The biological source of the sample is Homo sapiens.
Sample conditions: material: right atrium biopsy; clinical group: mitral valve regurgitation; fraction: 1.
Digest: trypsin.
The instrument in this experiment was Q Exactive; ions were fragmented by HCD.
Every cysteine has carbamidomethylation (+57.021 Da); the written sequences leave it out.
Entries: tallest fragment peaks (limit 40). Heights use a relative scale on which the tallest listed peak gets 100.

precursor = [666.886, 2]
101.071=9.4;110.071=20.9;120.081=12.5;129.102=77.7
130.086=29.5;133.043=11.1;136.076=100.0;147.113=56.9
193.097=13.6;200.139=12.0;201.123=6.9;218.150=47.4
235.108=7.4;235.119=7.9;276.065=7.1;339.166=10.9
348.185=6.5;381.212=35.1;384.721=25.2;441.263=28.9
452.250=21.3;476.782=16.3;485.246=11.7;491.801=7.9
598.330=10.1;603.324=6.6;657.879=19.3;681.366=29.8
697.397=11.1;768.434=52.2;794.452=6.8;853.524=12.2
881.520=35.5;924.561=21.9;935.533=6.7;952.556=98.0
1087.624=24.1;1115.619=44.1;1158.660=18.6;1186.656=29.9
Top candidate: QRLAEVALAYAK (99%)
Elemental formula: C60H101N17O17
Share of listed intensity explained: 84%
Protein: Delta-aminolevulinic acid dehydratase (ALAD, P13716)
Protein positions: 148-159
Taxon: Homo sapiens
Measured neutral mass: 1331.757 Da
Fragment annotation:
| m/z | ion |
|---|---|
| 136.076 | imm Y |
| 952.556 | b9 |
| 129.102 | y1-H2O |
| 147.113 | y1 |
| 768.434 | b7 |
| 218.150 | y2 |
| 1115.619 | b10 |
| 881.520 | b8 |
| 381.212 | y3 |
| 1186.656 | b11 |
| 130.086 | y1-NH3 |
| 441.263 | b8^2 |
| 384.721 | b7^2 |
| 1087.624 | a10 |
| 924.561 | a9 |
| 452.250 | y4 |
| 657.879 | p-H2O^2 |
| 1158.660 | a11 |
| 476.782 | b9^2 |
| 853.524 | a8 |
| 200.139 | y2-H2O |
| 697.397 | b6 |
| 598.330 | b5 |
| 101.071 | a1 |
| 235.108 | int. AY |
| 201.123 | y2-NH3 |